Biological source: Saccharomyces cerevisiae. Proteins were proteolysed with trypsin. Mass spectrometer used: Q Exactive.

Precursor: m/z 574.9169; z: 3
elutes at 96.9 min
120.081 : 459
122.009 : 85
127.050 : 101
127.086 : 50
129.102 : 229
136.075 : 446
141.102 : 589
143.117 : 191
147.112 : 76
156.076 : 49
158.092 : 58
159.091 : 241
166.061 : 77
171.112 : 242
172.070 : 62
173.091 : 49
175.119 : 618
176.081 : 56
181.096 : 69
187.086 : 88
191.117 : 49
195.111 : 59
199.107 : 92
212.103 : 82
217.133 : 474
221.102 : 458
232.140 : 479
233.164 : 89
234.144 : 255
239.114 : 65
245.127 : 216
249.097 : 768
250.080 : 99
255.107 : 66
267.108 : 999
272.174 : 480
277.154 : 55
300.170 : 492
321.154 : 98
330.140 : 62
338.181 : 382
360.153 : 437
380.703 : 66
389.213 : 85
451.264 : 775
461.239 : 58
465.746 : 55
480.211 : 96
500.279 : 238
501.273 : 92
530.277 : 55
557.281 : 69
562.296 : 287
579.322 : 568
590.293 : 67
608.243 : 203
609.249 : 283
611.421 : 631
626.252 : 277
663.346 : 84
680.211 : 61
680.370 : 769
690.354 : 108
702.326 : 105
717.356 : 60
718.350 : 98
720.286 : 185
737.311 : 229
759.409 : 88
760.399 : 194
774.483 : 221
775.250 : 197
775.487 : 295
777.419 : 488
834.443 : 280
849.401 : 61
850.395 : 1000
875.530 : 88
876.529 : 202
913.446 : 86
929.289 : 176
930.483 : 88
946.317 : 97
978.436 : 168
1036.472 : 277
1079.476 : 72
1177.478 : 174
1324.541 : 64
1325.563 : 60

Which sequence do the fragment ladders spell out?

Given a precursor m/z of 574.9169 and a charge of 3+, the neutral mass equals 1721.729 Da.

Take water plus a proton (19.018) as the start and read the y series from the C-terminus:
y1 175.119: +156.101 = R
y2 338.181: +163.062 = Y
y3 451.264: +113.083 = L/I
y4 579.322: +128.058 = Q
y5 680.370: +101.048 = T
y6 777.419: +97.049 = P
y7 834.443: +57.024 = G
End of the y ladder to MH+: 888.29 = an unassigned stretch

Take a proton (1.007) as the start and read the b series from the N-terminus:
b2 267.108: +266.101 = a gap that may be E + H (this step gives no order)
b? 626.252: +359.144 = an unassigned stretch
b? 775.250: +148.998 = C(+45.99)
b? 946.317: +171.067 = a gap that may be G + N (this step gives no order)

b 775.250 plus y 834.443 differs from the neutral mass plus two protons by 114.05 = N

These singly charged ions give only part of the sequence: <gap 266.101><gap 359.144>C[Methylthio]NGPTQLYR. Leu and Ile weigh the same, so both are written L.

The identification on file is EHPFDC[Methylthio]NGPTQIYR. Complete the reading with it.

The gap of 266.101 is EH, calculated 266.102.
The gap of 359.144 is PFD, calculated 359.148.
The peptide's calculated mass is 1721.729 Da.

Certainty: almost certain
Peak assignments: 120.081 (imm(F)); 136.075 (imm(Y)); 158.092 (y1-NH3); 171.112 (internal PT-CO); 172.070 (internal NG); 175.119 (y1); 181.096 (internal PT-H2O); 199.107 (internal PT); 217.133 (internal PF-CO); 239.114 (a2); 245.127 (internal PF); 249.097 (b2-H2O); 267.108 (b2); 277.154 (internal IY); 321.154 (y2-NH3); 338.181 (y2); 360.153 (internal PFD); 380.703 (y6-NH3^2); 389.213 (y6^2); 451.264 (y3); 562.296 (y4-NH3); 579.322 (y4); 608.243 (b5-H2O); 626.252 (b5); 663.346 (y5-NH3); 680.211 (internal PFDC[Methylthio]NG); 680.370 (y5); 759.409 (y6-H2O); 760.399 (y6-NH3); 775.250 (b6); 777.419 (y6); 834.443 (y7); 929.289 (b8-NH3); 930.483 (y8-H2O); 946.317 (b8); 1079.476 (y9-H2O)
Further peaks fit a co-eluting peptide: IWLQEMDSK (2+), giving 147.112 (y1); 234.144 (y2); 300.170 (b2); 480.211 (y4); 609.249 (y5); 737.311 (y6); 850.395 (y7); 1036.472 (y8)